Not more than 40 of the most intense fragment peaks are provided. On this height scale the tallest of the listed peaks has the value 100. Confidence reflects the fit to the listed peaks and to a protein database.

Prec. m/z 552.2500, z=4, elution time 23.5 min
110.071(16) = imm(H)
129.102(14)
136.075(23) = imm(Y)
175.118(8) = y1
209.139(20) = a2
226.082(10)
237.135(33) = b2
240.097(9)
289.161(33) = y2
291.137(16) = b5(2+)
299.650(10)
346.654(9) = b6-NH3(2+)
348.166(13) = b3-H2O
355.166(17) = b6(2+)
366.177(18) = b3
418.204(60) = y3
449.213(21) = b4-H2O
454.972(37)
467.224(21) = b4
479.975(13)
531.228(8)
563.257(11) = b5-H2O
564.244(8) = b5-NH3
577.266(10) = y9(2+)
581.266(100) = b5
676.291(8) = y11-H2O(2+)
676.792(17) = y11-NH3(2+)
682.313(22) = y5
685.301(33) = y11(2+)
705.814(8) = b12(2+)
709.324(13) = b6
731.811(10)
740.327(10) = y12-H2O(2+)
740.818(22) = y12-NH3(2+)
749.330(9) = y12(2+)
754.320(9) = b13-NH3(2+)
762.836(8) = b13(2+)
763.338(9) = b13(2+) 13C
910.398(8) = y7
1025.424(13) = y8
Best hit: HVETNQQSEKDNNTYENR
How sure: secure, 99%
Also possible: nothing close
Mods: none
Chemical formula: C88H136N30O37
Calculated monoisotopic mass: 2204.9683 Da
Bonds covered: 14 of 17
Taxon: Homo sapiens
Observed mass: 2204.971 Da

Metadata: Derived from Homo sapiens. The digestion used trypsin. Frag. method: HCD.